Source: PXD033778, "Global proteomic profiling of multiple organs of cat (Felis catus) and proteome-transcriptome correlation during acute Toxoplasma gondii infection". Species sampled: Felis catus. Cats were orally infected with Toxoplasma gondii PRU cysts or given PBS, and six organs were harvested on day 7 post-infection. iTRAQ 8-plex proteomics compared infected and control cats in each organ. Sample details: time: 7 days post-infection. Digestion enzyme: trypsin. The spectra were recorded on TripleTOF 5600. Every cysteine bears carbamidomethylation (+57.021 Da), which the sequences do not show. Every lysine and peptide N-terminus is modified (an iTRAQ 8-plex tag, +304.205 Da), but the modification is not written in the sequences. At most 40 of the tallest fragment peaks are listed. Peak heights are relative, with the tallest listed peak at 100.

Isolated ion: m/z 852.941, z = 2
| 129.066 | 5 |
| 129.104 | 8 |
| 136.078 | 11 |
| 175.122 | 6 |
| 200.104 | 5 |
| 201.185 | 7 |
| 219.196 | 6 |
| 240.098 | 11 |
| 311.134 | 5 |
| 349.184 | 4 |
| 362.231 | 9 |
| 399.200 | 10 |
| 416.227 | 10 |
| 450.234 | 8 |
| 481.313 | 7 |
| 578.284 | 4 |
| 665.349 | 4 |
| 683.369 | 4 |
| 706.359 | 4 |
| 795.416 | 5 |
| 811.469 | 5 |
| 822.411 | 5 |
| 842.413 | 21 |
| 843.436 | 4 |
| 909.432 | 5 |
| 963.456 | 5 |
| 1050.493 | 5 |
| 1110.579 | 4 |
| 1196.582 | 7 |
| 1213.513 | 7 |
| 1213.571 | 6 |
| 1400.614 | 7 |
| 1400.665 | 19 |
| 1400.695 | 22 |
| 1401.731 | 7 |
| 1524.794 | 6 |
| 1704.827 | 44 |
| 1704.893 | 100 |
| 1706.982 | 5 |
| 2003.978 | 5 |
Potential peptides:
- GFSSLSFTSAPGSR (almost certain)
Modified residues: only the fixed ones
Theoretical neutral mass: 1703.8786 Da
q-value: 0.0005
From protein: Keratin, type II cytoskeletal 8 (KRT8, A0ABI8AMH6)
Residues: 58-71
Neutral mass: 1703.867 Da
Stretches of unproven order: F7-A10, P11-S13
Fragment ions: parent 1704.89, y4-NH3 399.20, y4 416.23, b1 362.23, y12 1196.58, a2 481.31, y1 175.12, y8 822.41, y9 909.43, b4 683.37, b4-H2O 665.35